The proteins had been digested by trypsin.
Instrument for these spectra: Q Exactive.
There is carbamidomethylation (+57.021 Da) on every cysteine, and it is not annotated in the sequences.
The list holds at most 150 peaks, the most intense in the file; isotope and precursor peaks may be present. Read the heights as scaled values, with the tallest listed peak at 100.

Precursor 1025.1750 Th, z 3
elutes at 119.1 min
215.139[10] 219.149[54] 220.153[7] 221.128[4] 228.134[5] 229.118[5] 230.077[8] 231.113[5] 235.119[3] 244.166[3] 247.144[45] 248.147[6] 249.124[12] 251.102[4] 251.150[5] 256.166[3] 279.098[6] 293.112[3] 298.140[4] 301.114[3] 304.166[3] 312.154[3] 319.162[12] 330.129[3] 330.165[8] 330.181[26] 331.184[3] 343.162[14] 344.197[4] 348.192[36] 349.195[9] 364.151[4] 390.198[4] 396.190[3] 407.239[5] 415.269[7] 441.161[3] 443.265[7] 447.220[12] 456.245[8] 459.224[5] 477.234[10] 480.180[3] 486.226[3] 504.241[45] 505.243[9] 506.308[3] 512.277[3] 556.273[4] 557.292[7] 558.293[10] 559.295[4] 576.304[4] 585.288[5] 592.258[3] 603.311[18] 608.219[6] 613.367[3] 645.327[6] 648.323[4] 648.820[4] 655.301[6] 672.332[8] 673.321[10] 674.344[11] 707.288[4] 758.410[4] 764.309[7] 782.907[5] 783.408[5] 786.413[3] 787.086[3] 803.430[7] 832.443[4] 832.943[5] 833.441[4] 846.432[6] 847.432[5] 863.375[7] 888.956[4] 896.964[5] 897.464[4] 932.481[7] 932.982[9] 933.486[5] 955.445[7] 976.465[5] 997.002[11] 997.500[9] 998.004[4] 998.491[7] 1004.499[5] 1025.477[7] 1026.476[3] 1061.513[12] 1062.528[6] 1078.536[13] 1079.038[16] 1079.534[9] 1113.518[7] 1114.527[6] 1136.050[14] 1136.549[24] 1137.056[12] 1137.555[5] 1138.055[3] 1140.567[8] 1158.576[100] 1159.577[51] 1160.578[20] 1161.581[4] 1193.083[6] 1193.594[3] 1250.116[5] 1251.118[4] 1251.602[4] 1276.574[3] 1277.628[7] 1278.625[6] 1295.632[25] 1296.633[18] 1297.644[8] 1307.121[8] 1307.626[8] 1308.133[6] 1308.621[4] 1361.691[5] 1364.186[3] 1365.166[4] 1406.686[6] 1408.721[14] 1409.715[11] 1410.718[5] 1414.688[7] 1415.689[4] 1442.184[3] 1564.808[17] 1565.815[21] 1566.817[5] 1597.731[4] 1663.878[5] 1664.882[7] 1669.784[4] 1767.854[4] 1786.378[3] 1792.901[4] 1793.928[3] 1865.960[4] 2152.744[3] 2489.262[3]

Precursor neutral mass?
Evaluating 3 × (m/z − 1.00728) gives 3072.503 Da.

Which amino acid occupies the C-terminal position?
The residue is lysine (K).

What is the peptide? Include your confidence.
VFTLDNLDYEAEVGVIHPGGTTAAVGGADGK (99%)

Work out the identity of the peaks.
1158.576  y14
219.149  a2
1159.577  y14 13C
247.144  b2
504.241  y6
348.192  b3
330.181  b3-H2O
1295.632  y15
1136.549  y24(2+) 13C
1565.815  y18 13C
1160.578  y14 13C2
1296.633  y15 13C
603.311  y7
1564.808  y18
1079.038  y23(2+) 13C
1136.050  y24(2+)
343.162  internal LDN
1408.721  y16
1078.536  y23(2+)
1061.513  y13
1137.056  y24(2+) 13C2
249.124  internal FT
319.162  y3
447.220  y5
674.344  y8
1409.715  y16 13C
997.002  y22(2+)
673.321  b6-NH3
558.293  b5-H2O
477.234  internal FTLD
215.139  internal TL
349.195  b3 13C
932.982  y21(2+) 13C
505.243  y6 13C
997.500  y22(2+) 13C
1079.534  y23(2+) 13C2
330.165  internal TLD
1307.121  y27(2+)
672.332  b6-H2O
230.077  internal DN
456.245  internal LDNL
1140.567  y14-H2O
1297.644  y15 13C2
1307.626  y27(2+) 13C
932.481  y21(2+)
803.430  b7
1277.628  y15-H2O
443.265  b4-H2O
998.491  b18-NH3(2+)
220.153  a2 13C
1664.882  y19 13C
248.147  b2 13C
846.432  y10
1308.133  y27(2+) 13C2
1278.625  y15-H2O 13C
279.098  internal DY
1663.878  y19
231.113  internal FT-H2O
783.408  y18(2+) 13C
782.907  y18(2+)
1004.499  y12
251.150  internal IH
407.239  internal GVIH
229.118  internal LD
933.486  y21(2+) 13C2
228.134  internal NL
896.964  y20(2+)
832.943  y19(2+) 13C
1566.817  y18 13C2
1137.555  y24(2+) 13C3
847.432  y10 13C
1410.718  y16 13C2
832.443  y19(2+)
1161.581  y14 13C3
998.004  y22(2+) 13C2
648.820  y15(2+) 13C
897.464  y20(2+) 13C
251.102  internal DY-CO
576.304  b5
833.441  y19(2+) 13C2
390.198  y4
221.128  internal FT-CO
559.295  b5-H2O 13C
648.323  y15(2+)
364.151  internal YEA
256.166  internal VGV
301.114  internal GGAD
331.184  b3-H2O 13C
486.226  y6-H2O
235.119  internal HP
312.154  internal TLD-H2O
293.112  internal YE
330.129  internal EAE